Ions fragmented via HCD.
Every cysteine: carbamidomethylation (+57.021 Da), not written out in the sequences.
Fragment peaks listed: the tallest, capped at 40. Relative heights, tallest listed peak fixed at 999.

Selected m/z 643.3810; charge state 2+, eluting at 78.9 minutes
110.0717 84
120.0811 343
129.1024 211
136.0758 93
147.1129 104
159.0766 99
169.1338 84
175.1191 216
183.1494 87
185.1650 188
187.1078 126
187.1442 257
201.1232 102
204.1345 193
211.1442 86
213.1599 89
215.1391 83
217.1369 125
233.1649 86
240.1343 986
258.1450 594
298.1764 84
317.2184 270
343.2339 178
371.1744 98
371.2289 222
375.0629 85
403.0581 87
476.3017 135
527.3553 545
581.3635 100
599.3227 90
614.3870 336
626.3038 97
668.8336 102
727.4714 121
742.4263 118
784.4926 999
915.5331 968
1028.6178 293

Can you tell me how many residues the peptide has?
A total of 13 residues.

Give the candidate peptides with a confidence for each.
ASVIMGLSPILGK (confidence 99%)

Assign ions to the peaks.
- y1-H2O, 129.1024
- y1, 147.1129
- b2, 159.0766
- internal-PI-CO, 183.1494
- internal-VI-CO, 185.1650
- y2-NH3, 187.1078
- internal-LS, 201.1232
- y2, 204.1345
- internal-PI, 211.1442
- internal-VI, 213.1599
- b3-H2O, 240.1343
- b3, 258.1450
- internal-LSP, 298.1764
- y3, 317.2184
- a4, 343.2339
- b4, 371.2289
- y5, 527.3553
- y6, 614.3870
- y7, 727.4714
- y8, 784.4926
- y9, 915.5331
- y10, 1028.6178

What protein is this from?
Serine/threonine-protein phosphatase 2A 65 kDa regulatory subunit A alpha isoform (PPP2R1A, P30153), residues 346 to 358.